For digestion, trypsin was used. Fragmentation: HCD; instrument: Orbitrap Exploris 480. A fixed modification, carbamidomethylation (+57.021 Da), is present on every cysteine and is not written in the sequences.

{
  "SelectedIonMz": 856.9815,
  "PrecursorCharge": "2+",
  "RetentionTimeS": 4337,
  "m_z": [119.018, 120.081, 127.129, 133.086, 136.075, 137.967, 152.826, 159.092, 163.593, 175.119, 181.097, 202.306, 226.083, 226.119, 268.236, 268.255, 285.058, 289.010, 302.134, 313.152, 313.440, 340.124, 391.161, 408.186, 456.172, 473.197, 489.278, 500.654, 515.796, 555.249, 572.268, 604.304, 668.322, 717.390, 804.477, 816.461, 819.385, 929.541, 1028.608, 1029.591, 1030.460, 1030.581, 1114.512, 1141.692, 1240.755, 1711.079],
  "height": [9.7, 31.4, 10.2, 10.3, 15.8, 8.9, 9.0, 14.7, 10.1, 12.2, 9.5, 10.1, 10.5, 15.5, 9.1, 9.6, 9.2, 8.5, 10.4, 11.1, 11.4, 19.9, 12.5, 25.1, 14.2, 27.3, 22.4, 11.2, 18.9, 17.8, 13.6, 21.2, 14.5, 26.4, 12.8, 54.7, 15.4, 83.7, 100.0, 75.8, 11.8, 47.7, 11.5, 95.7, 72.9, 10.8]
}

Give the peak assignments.
175.119 -> y1 +R; 489.278 -> y4 +VTN; 604.304 -> y5 +D; 717.390 -> y6 +L; 816.461 -> y7 +V; 929.541 -> y8 +I; 1028.608 -> y9 +V; 1141.692 -> y10 +I; 1240.755 -> y11 +V; 473.197 -> b5; 572.268 -> b6 +V; 456.172 -> b5-NH3; 668.322 -> b7-NH3; 302.134 -> internal SDV

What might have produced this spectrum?
  GNSDVVIVIVLDVTNR, 98%